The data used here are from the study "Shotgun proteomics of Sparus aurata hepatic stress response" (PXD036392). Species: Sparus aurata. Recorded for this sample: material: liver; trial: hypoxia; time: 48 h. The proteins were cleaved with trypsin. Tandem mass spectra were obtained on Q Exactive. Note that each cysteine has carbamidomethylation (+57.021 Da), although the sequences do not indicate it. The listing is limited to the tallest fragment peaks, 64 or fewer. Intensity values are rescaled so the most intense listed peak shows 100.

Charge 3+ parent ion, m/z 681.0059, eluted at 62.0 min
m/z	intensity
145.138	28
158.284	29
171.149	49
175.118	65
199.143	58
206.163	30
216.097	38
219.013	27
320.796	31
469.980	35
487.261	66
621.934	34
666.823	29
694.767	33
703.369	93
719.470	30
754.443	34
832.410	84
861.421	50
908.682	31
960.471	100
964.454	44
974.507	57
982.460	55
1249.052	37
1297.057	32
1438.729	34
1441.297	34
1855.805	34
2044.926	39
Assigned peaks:
| m/z | ion |
|---|---|
| 175.118 | y1 |
| 703.369 | y6 |
| 832.410 | y7 |
| 960.471 | y8 |
| 199.143 | b2 |
| 982.460 | b9 |
| 964.454 | b9-H2O |
| 171.149 | a2 |
Rank 1: VVLGEHDMTVQEGTEQIR (0.90)
Modifications: none
Elemental formula: C85H141N25O31S
Precursor error: +0.6 ppm
Share of listed intensity explained: 41%
Bonds covered: 6 of 17
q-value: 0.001
Protein: Proproteinase E-like (LOC115590847, A0A671WFH4)
Residues: 85-102
Protein's organism: Sparus aurata
Measured neutral mass: 2039.996 Da
Residues the ladder does not order: L3-T9, G13-I17